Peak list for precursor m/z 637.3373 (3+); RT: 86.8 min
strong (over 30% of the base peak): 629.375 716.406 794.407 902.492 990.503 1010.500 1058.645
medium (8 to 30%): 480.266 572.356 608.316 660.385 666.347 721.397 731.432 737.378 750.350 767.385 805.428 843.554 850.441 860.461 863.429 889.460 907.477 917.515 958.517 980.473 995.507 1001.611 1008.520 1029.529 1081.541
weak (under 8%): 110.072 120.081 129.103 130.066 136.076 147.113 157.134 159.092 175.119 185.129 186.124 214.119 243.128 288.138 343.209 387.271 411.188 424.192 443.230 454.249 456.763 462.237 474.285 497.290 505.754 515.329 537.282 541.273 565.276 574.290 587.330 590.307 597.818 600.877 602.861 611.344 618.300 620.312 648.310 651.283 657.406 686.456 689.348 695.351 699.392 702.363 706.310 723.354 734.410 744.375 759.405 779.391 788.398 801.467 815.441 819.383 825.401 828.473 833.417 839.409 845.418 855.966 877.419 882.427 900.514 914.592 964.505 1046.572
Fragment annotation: 175.12 y1; 387.27 y3; 515.33 y4; 572.36 y5; 629.38 y6; 716.41 y7; 902.49 y8; 863.43 y16 2+; 185.13 b2; 480.27 b5; 608.32 b6; 721.40 b7; 850.44 b8; 907.48 b9; 1008.52 b10; 699.39 y7-NH3; 443.23 y8-NH3 2+; 590.31 b6-H2O; 833.42 b8-NH3; 889.46 b9-H2O; 990.50 b10-H2O; 157.13 a2; 424.19 internal TGHQ; 110.07 imm. H; 159.09 imm. W
ID: LATGHQLEGTWSGGQLVR (confidence 0.99)
Modified residues: none
Calculated monoisotopic mass: 1908.9806 Da
Precursor mass error: +4.9 ppm

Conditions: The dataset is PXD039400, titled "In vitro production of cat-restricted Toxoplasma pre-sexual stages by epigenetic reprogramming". The study covers Homo sapiens and Toxoplasma gondii RH. Protease for the digest: trypsin. Mass spectrometer: Q Exactive HF.